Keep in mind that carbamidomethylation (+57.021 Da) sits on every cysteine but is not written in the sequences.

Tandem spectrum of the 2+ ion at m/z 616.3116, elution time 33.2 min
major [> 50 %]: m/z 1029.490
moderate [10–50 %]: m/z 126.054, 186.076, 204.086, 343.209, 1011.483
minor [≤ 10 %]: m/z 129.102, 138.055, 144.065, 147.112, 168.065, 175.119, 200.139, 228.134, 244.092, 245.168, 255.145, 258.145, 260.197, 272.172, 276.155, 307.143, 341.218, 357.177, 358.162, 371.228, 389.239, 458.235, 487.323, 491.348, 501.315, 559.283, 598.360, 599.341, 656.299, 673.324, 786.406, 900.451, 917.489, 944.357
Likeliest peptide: VPEVSSQSSPSK
Match confidence: 0.60
Alternative assignments: another sequence or form, probability 0.40
Observed mass: 1230.609 Da
Identified fragments:
129.102  y1-H2O
147.112  y1

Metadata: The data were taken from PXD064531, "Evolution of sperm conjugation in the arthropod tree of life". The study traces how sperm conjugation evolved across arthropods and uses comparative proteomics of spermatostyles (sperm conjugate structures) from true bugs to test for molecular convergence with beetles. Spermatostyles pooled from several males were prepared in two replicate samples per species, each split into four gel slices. The sample: organism: Cuerna striata; material: spermatostyles (pooled from several males); extract: SDS-PAGE gel slice, in-gel tryptic digest; fraction: gel slice 3. Proteins were proteolysed with trypsin. Data acquired on Orbitrap Fusion Lumos.